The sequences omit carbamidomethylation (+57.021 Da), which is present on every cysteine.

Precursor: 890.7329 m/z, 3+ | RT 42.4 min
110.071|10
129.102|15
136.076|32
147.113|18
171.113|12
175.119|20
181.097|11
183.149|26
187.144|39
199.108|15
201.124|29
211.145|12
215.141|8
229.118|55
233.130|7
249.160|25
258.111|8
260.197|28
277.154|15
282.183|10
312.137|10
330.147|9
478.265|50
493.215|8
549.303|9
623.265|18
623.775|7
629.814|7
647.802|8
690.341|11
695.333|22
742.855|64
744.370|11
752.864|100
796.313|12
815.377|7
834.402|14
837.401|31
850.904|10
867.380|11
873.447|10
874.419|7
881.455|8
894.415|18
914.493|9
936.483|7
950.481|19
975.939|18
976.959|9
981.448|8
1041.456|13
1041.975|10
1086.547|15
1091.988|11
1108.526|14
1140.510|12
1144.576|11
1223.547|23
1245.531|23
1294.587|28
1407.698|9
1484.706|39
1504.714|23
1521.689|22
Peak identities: nothing assigned
First choice: no peptide assigned
Neutral mass: 2669.177 Da

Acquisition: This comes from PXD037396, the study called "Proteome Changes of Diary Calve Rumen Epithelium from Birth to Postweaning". The sample was sourced from Bos taurus. Experimental condition: strain: Holstein; material: rumen epithelium. For digestion, trypsin was used. Fragmentation was carried out by HCD, with Q Exactive HF as the instrument.